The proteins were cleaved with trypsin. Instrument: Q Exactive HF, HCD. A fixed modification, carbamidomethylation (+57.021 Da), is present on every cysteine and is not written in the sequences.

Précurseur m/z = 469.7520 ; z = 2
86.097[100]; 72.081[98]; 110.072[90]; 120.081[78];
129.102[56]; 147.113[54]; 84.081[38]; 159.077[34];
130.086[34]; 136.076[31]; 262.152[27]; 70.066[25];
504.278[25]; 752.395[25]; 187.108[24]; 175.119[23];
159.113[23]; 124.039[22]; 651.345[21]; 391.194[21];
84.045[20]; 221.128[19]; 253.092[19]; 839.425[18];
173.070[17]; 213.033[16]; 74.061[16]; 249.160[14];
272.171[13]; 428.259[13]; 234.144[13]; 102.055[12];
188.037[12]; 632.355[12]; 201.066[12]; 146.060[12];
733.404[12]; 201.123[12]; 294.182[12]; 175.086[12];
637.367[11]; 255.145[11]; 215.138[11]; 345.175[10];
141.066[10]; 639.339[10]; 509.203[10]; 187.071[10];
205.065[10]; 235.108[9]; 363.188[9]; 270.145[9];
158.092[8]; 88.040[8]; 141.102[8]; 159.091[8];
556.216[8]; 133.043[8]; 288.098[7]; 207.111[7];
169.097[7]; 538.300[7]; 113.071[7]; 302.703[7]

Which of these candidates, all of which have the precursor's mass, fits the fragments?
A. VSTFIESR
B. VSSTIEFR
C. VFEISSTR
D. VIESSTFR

(A)
Compare the matched b and y ions: 8 for A, 4 for B, 2 for C and 2 for D.

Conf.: 99%
Ion assignments:
mz,ion
72.081,immonium V
74.061,immonium T
84.045,immonium E-H2O
86.097,immonium L/I
102.055,immonium E
120.081,immonium F
158.092,y1-NH3
159.113,a2
169.097,b2-H2O
175.119,y1
187.108,b2
262.152,y2
270.145,b3-H2O
391.194,y3
504.278,y4
651.345,y5
752.395,y6
839.425,y7